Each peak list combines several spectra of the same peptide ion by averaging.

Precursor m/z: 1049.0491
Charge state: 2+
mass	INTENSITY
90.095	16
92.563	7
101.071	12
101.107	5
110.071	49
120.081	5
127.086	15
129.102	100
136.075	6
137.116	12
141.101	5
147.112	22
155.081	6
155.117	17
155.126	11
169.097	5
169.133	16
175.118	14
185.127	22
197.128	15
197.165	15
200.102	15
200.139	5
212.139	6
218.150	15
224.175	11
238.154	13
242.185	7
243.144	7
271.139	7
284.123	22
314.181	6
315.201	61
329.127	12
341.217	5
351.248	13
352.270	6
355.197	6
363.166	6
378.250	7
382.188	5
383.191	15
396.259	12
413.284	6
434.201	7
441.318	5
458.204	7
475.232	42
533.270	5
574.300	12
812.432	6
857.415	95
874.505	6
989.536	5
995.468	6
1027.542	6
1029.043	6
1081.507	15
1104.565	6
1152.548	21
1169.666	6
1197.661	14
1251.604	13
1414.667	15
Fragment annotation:
ion	m/z
y1 +K	147.112
y2 +A	218.150
y3 +P	315.201
y4 +C(cam)	475.232
y5 +V	574.300
y8 +PGE	857.415
y10 +SH	1081.507
y11 +A	1152.548
y12 +V	1251.604
b2 +KI	242.185
b4 +KA	441.318
y1-H2O	129.102
y2-H2O	200.139
y4-NH3	458.204
b2-H2O	224.175
b3-H2O	352.270
a1	101.107
int PG-CO	127.086
int PA-CO	141.101
int PG	155.081
int PA	169.097
int AQ	200.102
int AAQ	271.139
int PGE	284.123
int C(cam)PA	329.127
int PGEV	383.191
int QY(carb)V	434.201
imm Q	101.071
imm H	110.071
imm Y	136.075
Top hit: KIKAAQY(carb)VASHPGEVC(cam)PAK
Confidence: 0.99
Mods: carbamylation on Y7 and carbamidomethylation on C16
Molecular formula: C92H149N27O27S
Calculated mass: 2096.0837 Da

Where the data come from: The sample originates from Escherichia coli. MS/MS fragmentation: HCD.